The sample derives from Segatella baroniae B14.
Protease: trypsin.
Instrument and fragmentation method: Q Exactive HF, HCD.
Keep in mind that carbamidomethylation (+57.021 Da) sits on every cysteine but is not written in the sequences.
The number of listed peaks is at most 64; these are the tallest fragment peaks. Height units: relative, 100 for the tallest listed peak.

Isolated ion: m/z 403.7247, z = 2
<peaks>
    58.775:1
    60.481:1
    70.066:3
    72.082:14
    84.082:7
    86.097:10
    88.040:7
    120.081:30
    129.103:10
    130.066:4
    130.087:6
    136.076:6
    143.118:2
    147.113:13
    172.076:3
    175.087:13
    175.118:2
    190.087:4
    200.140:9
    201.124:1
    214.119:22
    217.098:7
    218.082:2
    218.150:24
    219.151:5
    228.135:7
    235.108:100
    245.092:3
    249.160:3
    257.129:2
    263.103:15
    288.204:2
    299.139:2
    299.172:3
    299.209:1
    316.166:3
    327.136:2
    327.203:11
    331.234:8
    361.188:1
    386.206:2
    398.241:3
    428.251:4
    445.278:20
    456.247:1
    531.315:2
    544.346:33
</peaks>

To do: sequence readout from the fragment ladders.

A neutral mass of 805.435 Da follows from the precursor at m/z 403.7247 with charge 2+.

y ions read from the C-terminal end; the starting point is water plus a proton (19.018):
y1 147.113: +128.095 = K
y2 218.150: +71.037 = A
y3 331.234: +113.084 = L/I
y4 445.278: +114.044 = N
y5 544.346: +99.068 = V
Delta (MH+ - last y): 262.10 = a gap, perhaps D + F, or M + M

So far the sequence reads [gap 262.10]VNLAK, with masses in place of the unread parts. Read L as L or I.

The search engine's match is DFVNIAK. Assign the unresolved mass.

The gap of 262.10 is DF, calculated 262.095.
Total: 805.433 Da calculated, 805.435 Da from the precursor.

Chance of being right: 99%
Peak labels:
ion	m/z
immonium V	72.082
immonium K-NH3	84.082
immonium L/I	86.097
a1	88.040
immonium F	120.081
y1-H2O	129.103
y1-NH3	130.087
y1	147.113
y2-H2O	200.140
y2-NH3	201.124
internal VN	214.119
y2	218.150
internal NI	228.135
a2	235.108
b2-H2O	245.092
b2	263.103
internal NIA	299.172
internal VNI	327.203
y3	331.234
internal FVN	361.188
internal VNIA	398.241
y4-NH3	428.251
y4	445.278
y5	544.346